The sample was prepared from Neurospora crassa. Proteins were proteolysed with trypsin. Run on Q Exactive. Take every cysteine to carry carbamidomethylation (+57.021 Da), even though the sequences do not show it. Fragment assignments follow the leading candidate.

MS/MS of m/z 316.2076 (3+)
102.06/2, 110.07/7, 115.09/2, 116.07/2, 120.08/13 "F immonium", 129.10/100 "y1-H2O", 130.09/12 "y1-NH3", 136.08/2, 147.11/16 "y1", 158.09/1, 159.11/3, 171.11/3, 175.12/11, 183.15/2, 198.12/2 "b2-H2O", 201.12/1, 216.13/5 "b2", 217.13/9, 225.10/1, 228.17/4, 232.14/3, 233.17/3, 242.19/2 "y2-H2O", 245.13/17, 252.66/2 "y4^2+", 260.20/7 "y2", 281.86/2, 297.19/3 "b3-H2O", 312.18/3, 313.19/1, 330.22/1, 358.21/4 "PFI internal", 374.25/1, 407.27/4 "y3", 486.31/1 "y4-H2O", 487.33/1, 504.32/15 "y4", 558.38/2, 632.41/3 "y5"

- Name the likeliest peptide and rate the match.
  {"SKVKPFIK": 0.99}